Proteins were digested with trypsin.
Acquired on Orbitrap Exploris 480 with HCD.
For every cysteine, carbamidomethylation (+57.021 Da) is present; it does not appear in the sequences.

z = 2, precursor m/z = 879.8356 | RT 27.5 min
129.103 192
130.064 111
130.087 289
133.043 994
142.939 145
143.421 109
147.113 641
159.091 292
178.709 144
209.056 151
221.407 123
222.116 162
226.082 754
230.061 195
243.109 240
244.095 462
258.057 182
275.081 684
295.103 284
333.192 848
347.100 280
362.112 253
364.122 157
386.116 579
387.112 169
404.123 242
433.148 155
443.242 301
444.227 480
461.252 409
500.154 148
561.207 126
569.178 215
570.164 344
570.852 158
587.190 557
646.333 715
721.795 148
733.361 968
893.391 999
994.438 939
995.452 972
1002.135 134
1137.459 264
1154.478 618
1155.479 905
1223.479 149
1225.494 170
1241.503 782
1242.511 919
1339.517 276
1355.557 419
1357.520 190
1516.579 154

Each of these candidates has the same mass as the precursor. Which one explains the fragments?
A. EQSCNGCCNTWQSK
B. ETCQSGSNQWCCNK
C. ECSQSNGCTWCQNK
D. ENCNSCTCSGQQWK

D, which is ENCNSCTCSGQQWK. Matched b and y fragment ions: 1 for A, 1 for B, 1 for C and 12 for D.

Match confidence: high
Peak assignments: y1-H2O 129.103, y1-NH3 130.087, immonium C(cam) 133.043, y1 147.113, immonium W 159.091, b2-H2O 226.082, b2 244.095, internal-NC 275.081, y2 333.192, internal-CNS 362.112, b3-H2O 386.116, b3 404.123, internal-CSGQ 433.148, y3-H2O 443.242, y3-NH3 444.227, y3 461.252, b4-H2O 500.154, b5-H2O 587.190, y5 646.333, y6 733.361, y7 893.391, y8 994.438, y9-NH3 1137.459, y9 1154.478, y10-H2O 1223.479, y10 1241.503, y10 M+1 1242.511, y11 1355.557